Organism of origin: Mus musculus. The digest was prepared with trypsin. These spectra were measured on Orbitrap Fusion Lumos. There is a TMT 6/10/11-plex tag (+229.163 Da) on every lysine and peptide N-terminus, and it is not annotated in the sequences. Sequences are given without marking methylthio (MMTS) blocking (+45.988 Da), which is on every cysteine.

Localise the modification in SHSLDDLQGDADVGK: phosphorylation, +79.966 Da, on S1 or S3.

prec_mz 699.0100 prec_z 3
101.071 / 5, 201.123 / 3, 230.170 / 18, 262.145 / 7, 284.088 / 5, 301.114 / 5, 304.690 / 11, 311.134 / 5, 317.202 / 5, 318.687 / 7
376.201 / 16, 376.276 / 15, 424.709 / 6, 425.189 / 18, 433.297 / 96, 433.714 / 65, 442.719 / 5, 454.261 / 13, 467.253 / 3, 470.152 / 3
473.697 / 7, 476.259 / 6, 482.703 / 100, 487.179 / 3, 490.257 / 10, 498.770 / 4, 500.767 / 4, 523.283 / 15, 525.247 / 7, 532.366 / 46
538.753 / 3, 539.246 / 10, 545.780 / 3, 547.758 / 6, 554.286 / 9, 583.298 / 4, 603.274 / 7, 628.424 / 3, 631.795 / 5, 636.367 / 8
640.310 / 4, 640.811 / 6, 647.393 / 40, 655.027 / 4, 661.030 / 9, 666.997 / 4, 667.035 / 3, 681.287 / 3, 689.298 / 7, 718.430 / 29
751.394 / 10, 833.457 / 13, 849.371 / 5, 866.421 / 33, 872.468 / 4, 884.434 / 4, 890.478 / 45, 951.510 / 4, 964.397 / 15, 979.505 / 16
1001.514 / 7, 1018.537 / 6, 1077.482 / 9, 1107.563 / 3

With the modification at S3, the peptide reads SHS[+79.9663]LDDLQGDADVGK. The evidence from b_1 at 317.202 and b_2 at 454.261 fits S3 and not S1.

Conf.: 99%
Annotated peaks: 101.071 Imm-Q, 230.170 intact tag, 262.145 b_3-H3PO4++, 301.114 QGD internal, 311.134 b_3++, 317.202 b_1, 318.687 b_4-H3PO4++, 376.201 b_5-H3PO4++, 376.276 y_1, 425.189 b_5++, 433.297 y_2, 433.714 b_6-H3PO4++, 454.261 b_2, 473.697 b_6-H2O++, 482.703 b_6++, 490.257 b_7-H3PO4++, 500.767 y_8-H2O++, 523.283 b_3-H3PO4, 532.366 y_3, 539.246 b_7++, 554.286 b_8-H3PO4++, 603.274 b_8++, 636.367 b_4-H3PO4, 640.310 b_10-H3PO4++, 640.811 b_10-H3PO4++ iso1, 647.393 y_4, 689.298 b_10++, 718.430 y_5, 751.394 b_5-H3PO4, 833.457 y_6, 849.371 b_5, 866.421 b_6-H3PO4, 872.468 y_7-H2O, 890.478 y_7, 964.397 b_6, 979.505 b_7-H3PO4, 1001.514 y_8-NH3, 1018.537 y_8, 1077.482 b_7, 1107.563 b_8-H3PO4